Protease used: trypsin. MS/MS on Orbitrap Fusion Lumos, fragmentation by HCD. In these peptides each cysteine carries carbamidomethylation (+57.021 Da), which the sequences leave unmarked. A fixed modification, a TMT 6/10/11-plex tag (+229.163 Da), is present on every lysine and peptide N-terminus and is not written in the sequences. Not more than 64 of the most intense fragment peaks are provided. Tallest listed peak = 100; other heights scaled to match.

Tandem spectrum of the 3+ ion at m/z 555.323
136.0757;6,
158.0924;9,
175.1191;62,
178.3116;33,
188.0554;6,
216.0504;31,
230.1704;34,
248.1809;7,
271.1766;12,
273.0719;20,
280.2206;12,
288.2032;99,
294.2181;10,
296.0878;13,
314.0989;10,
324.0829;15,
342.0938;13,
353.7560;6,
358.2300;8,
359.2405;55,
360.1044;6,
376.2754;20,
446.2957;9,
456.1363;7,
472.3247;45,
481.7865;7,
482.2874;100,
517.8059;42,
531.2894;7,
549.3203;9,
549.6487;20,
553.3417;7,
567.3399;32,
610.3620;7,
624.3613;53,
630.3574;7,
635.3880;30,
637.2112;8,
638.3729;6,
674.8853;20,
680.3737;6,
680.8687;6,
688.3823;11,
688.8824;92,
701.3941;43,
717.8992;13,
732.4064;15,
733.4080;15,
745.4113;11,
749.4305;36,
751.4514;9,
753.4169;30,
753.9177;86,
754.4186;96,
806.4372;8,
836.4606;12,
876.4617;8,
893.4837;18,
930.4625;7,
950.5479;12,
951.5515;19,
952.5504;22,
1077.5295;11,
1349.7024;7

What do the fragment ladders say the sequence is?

Neutral mass 1662.947 Da (precursor m/z 555.323, 3+).

Starting from water plus a proton (19.018), the y series reads from the C-terminus:
y1 175.1191: +156.1013 = R
y2 288.2032: +113.0841 = L/I
y4 531.2894: +243.0862 = possibly D + Q, or E + N, or G + W (order not shown)
y5 630.3574: +99.0680 = V
y6 701.3941: +71.0367 = A
y8 930.4625: +229.0684 = possibly D + N (order not shown)
y9 1077.5295: +147.0670 = F
Delta mass, final y ion to intact peptide (MH+): 586.42 = K(+229.16) with the terminal +229.16

That gives KF(229.0684 Da)AV(243.0862 Da)LR; these steps do not settle the rest. Each L may be isoleucine.

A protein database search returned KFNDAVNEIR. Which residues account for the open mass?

Gap 229.0684 -> ND (229.070)
Gap 243.0862 -> NE (243.086)
The whole peptide comes to 1662.946 Da, against 1662.947 measured.

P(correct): 99%
Fragment annotation: 175.1191 y1+; 288.2032 y2+; 531.2894 y4+; 630.3574 y5+; 701.3941 y6+; 930.4625 y8+; 1077.5295 y9+; 294.2181 b1++; 482.2874 b4++; 517.8059 b5++; 567.3399 b6++; 624.3613 b7++; 688.8824 b8++; 158.0924 y1-NH3+; 271.1766 y2-NH3+; 359.2405 b2-NH3++; 680.3737 b8-NH3++; 549.3203 prec-H2O+++; 549.6487 prec-NH3+++; 230.1704 intact tag